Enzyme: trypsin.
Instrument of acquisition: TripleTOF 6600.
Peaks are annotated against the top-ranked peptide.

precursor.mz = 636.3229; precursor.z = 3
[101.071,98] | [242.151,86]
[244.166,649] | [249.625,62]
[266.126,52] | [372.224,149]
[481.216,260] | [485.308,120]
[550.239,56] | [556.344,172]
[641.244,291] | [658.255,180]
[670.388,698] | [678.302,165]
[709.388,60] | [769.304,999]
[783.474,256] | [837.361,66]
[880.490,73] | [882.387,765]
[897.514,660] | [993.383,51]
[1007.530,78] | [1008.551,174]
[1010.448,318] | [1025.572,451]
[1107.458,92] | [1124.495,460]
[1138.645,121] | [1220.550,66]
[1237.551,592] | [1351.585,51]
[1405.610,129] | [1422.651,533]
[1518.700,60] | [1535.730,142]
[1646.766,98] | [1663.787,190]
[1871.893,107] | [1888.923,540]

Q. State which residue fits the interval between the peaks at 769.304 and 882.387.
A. gap=113.083; residue=leucine or isoleucine (L/I); residue mass=113.084

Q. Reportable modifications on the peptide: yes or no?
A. Yes. Modification list: carbamidomethylation on C5.

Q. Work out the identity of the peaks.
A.
ion	m/z
y2+ +PK	244.166
y3+ +Q	372.224
y4+ +L	485.308
y5+ +A	556.344
y6+ +N	670.388
y7+ +L	783.474
y8+ +N	897.514
y9+ +Q	1025.572
y10+ +L	1138.645
b2+ +HQ	266.126
b4+ +SQ	481.216
b5+ +C[+57.0215]	641.244
b6+ +Q	769.304
b7+ +L	882.387
b8+ +Q	1010.448
b9+ +N	1124.495
b12+ +LNA	1422.651
b13+ +L	1535.730
b14+ +Q	1663.787
y8-NH3+	880.490
y9-NH3+	1008.551
b9-NH3+	1107.458
b10-NH3+	1220.550
b12-NH3+	1405.610
b13-NH3+	1518.700
b14-NH3+	1646.766
internal-QL	242.151
Q immonium	101.071

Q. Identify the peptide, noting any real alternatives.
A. HQSQC[+57.0215]QLQNLNALQPK (99%)

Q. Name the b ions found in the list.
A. b2, b4, b5, b6, b7, b8, b9, b12, b13 and b14.

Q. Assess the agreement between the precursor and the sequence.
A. m/z calculated: 636.3233. Resulting error: -0.6 ppm.

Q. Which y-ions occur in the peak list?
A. y2, y3, y4, y5, y6, y7, y8, y9 and y10.